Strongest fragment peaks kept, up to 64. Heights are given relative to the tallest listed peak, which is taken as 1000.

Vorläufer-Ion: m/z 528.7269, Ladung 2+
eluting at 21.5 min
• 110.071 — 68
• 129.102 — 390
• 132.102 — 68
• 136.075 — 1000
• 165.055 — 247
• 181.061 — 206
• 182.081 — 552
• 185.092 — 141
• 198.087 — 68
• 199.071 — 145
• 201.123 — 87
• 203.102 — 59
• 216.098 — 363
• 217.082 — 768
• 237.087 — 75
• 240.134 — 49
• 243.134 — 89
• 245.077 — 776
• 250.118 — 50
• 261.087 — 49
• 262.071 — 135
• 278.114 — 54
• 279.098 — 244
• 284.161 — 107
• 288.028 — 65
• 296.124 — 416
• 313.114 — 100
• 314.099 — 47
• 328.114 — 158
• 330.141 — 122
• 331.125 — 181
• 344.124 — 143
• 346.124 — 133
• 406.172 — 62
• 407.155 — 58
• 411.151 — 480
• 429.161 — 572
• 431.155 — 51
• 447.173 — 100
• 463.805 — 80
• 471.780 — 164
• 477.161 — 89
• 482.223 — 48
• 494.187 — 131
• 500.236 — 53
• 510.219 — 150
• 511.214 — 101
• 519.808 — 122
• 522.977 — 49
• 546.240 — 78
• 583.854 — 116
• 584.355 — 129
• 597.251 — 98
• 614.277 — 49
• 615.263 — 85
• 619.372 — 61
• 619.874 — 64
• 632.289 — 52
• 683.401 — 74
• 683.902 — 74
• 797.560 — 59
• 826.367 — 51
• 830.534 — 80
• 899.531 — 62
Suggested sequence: DETTVSQNY, 99%
Modifications: none; Calculated mass: 1055.4407 Da; Mass error: -1.4 ppm; Taxon: Homo sapiens; Measured neutral mass: 1055.439 Da; Order not fixed by the main ion series: D1-E2, S6-Q7
Matched peaks:
- y1, 182.081
- y2, 296.124
- y4, 511.214
- b2, 245.077
- b3, 346.124
- b4, 447.173
- b5, 546.240
- y2-H2O, 278.114
- y2-NH3, 279.098
- y3-H2O, 406.172
- y3-NH3, 407.155
- y4-NH3, 494.187
- b3-H2O, 328.114
- b4-H2O, 429.161
- b6-H2O, 615.263
- a2, 217.082
- int TT-H2O, 185.092
- int SQ-H2O, 198.087
- int TV, 201.123
- int TT, 203.102
- int SQ, 216.098
- int SQN, 330.141
- Y immonium, 136.075

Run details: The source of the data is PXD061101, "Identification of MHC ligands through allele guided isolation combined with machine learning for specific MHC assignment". Sample: Homo sapiens. Sample conditions: strain: LP-1; material: cell line MHC class I immunopeptides; extract: 50% acetonitrile C18 elution. The peptides under study were measured in the absence of a protease digestion step. Fragment spectra were generated by HCD and measured on Q Exactive.